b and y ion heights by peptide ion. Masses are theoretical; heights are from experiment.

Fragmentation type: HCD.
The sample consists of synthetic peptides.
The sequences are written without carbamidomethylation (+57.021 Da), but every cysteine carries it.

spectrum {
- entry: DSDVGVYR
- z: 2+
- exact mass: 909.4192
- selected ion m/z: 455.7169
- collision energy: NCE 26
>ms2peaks
175.119 | 4 "y1"
203.066 | 12 "b2"
297.174 | 1 "y5 2+"
318.093 | 39 "b3"
338.182 | 10 "y2"
354.687 | 1 "y6 2+"
398.203 | 1 "y7 2+"
417.162 | 5 "b4"
437.251 | 7 "y3"
474.183 | 3 "b5"
494.272 | 100 "y4"
573.251 | 1 "b6"
593.341 | 27 "y5"
708.367 | 31 "y6"
795.400 | 1 "y7"
}

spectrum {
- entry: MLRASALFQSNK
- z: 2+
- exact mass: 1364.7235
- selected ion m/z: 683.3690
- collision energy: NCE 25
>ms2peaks
147.113 | 100 "y1"
245.132 | 84 "b2"
261.156 | 40 "y2"
348.188 | 69 "y3"
401.233 | 19 "b3"
476.246 | 21 "y4"
509.779 | 23 "b9 2+"
623.315 | 33 "y5"
630.339 | 16 "b6"
736.399 | 13 "y6"
743.423 | 77 "b7"
890.492 | 91 "b8"
894.468 | 12 "y8"
965.505 | 9 "y9"
1018.550 | 85 "b9"
1105.582 | 39 "b10"
1219.625 | 48 "b11"
}

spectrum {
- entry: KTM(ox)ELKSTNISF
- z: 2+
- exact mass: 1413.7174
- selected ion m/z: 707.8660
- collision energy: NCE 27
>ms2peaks
166.086 | 26 "y1"
230.150 | 8 "b2"
253.118 | 37 "y2"
366.202 | 10 "y3"
506.228 | 17 "b4"
525.268 | 29 "b9 2+"
581.810 | 100 "b10 2+"
619.312 | 55 "b5"
625.326 | 82 "b11 2+"
747.407 | 22 "b6"
796.420 | 12 "y7"
834.439 | 6 "b7"
909.504 | 8 "y8"
935.487 | 9 "b8"
1038.547 | 10 "y9"
1049.530 | 19 "b9"
1162.614 | 21 "b10"
1185.582 | 16 "y10"
1286.630 | 26 "y11"
}

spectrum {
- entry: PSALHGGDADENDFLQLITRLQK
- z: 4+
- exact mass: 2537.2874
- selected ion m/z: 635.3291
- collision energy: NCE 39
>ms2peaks
147.113 | 21 "y1"
185.092 | 17 "b2"
253.640 | 13 "b5 2+"
256.129 | 21 "b3"
275.171 | 6 "y2"
282.150 | 6 "b6 2+"
310.661 | 3 "b7 2+"
323.206 | 2 "y5 2+"
368.175 | 28 "b8 2+"
369.213 | 12 "b4"
379.748 | 4 "y6 2+"
388.255 | 5 "y3"
403.693 | 8 "b9 2+"
436.290 | 5 "y7 2+"
461.207 | 61 "b10 2+"
500.319 | 5 "y8 2+"
506.272 | 22 "b5"
525.728 | 28 "b11 2+"
544.357 | 12 "y4"
556.861 | 4 "y9 2+"
563.294 | 5 "b6"
582.749 | 22 "b12 2+"
620.315 | 4 "b7"
630.395 | 23 "y10 2+"
640.263 | 100 "b13 2+"
645.404 | 57 "y5"
687.909 | 2 "y11 2+"
713.797 | 4 "b14 2+"
735.342 | 12 "b8"
758.488 | 70 "y6"
806.379 | 12 "b9"
871.572 | 75 "y7"
921.406 | 22 "b10"
999.631 | 49 "y8"
1050.449 | 13 "b11"
1112.715 | 18 "y9"
1259.783 | 4 "y10"
1279.519 | 15 "b13"
}

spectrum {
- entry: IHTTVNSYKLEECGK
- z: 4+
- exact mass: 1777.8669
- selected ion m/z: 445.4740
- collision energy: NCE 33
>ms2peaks
147.113 | 53 "y1"
204.134 | 33 "y2"
251.150 | 100 "b2"
352.198 | 22 "b3"
364.165 | 45 "y3"
432.218 | 40 "y7 2+"
453.246 | 51 "b4"
493.208 | 21 "y4"
513.750 | 16 "y8 2+"
552.314 | 21 "b5"
557.266 | 31 "y9 2+"
614.287 | 41 "y10 2+"
622.250 | 40 "y5"
735.334 | 82 "y6"
863.429 | 37 "y7"
}

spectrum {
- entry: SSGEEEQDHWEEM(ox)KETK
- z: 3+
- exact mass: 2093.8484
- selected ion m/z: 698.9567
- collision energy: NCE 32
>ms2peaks
147.113 | 10 "y1"
175.071 | 56 "b2"
232.093 | 7 "b3"
248.160 | 28 "y2"
361.135 | 9 "b4"
377.203 | 9 "y3"
490.178 | 3 "b5"
505.298 | 6 "y4"
617.282 | 16 "y9 2+"
652.333 | 6 "y5"
674.796 | 6 "y10 2+"
738.825 | 13 "y11 2+"
781.376 | 6 "y6"
803.346 | 30 "y12 2+"
867.867 | 49 "y13 2+"
910.419 | 11 "y7"
932.389 | 24 "y14 2+"
960.899 | 100 "y15 2+"
1004.415 | 16 "y16 2+"
1096.498 | 10 "y8"
1233.557 | 6 "y9"
}

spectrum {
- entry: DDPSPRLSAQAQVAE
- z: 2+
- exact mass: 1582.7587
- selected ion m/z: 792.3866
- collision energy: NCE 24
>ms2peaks
148.060 | 11 "y1"
219.098 | 23 "y2"
231.061 | 3 "b2"
318.166 | 19 "y3"
328.114 | 2 "b3"
415.146 | 7 "b4"
446.225 | 10 "y4"
517.262 | 6 "y5"
534.259 | 12 "b10 2+"
569.778 | 27 "b11 2+"
585.317 | 4 "y11 2+"
633.807 | 94 "b12 2+"
645.320 | 4 "y6"
677.360 | 28 "y13 2+"
683.341 | 100 "b13 2+"
718.860 | 38 "b14 2+"
734.873 | 2 "y14 2+"
781.384 | 4 "b7"
803.389 | 3 "y8"
868.416 | 6 "b8"
939.453 | 8 "b9"
1067.512 | 14 "b10"
1138.549 | 17 "b11"
1169.627 | 5 "y11"
1266.607 | 21 "b12"
1365.676 | 6 "b13"
}

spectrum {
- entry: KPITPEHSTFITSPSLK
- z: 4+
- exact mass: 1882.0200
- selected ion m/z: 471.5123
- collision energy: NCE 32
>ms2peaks
147.113 | 25 "y1"
222.644 | 28 "y4 2+"
226.155 | 7 "b2"
260.197 | 21 "y2"
266.160 | 7 "y5 2+"
316.684 | 1 "y6 2+"
339.239 | 7 "b3"
347.229 | 24 "y3"
402.224 | 20 "b7 2+"
440.287 | 8 "b4"
444.282 | 100 "y4"
445.740 | 19 "b8 2+"
496.264 | 43 "b9 2+"
531.314 | 51 "y5"
569.798 | 54 "b10 2+"
609.330 | 1 "y11 2+"
626.340 | 9 "b11 2+"
632.361 | 66 "y6"
666.382 | 8 "b6"
676.864 | 2 "b12 2+"
745.445 | 3 "y7"
803.441 | 6 "b7"
890.473 | 2 "b8"
991.521 | 3 "b9"
1138.589 | 3 "b10"
}

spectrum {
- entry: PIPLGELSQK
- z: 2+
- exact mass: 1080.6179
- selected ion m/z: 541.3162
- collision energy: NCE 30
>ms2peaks
147.113 | 10 "y1"
211.144 | 49 "b2"
275.171 | 2 "y2"
308.197 | 2 "b3"
362.203 | 4 "y3"
436.248 | 82 "y8 2+"
475.287 | 3 "y4"
604.330 | 2 "y5"
661.352 | 23 "y6"
774.436 | 8 "y7"
871.488 | 100 "y8"
984.572 | 2 "y9"
}

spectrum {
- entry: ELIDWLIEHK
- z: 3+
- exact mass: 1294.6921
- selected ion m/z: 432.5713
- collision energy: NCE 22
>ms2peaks
142.589 | 1 "y2 2+"
147.113 | 2 "y1"
207.111 | 1 "y3 2+"
243.134 | 2 "b2"
263.653 | 3 "y4 2+"
284.172 | 4 "y2"
320.195 | 4 "y5 2+"
356.218 | 1 "b3"
413.235 | 22 "y6 2+"
470.748 | 100 "y7 2+"
471.245 | 49 "b4"
526.298 | 18 "y4"
527.290 | 96 "y8 2+"
583.832 | 3 "y9 2+"
639.382 | 12 "y5"
657.324 | 1 "b5"
770.408 | 1 "b6"
825.462 | 4 "y6"
940.489 | 3 "y7"
}

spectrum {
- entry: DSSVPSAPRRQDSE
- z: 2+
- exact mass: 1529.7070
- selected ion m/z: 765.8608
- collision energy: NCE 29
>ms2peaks
148.060 | 1 "y1"
203.066 | 1 "b2"
235.092 | 1 "y2"
290.098 | 5 "b3"
389.167 | 2 "b4"
444.220 | 2 "y7 2+"
479.739 | 2 "y8 2+"
527.275 | 2 "b10 2+"
571.781 | 10 "y10 2+"
591.305 | 9 "b11 2+"
621.315 | 3 "y11 2+"
634.279 | 1 "y5"
648.818 | 57 "b12 2+"
664.831 | 3 "y12 2+"
692.334 | 3 "b13 2+"
708.347 | 100 "y13 2+"
887.433 | 1 "y7"
1142.555 | 3 "y10"
}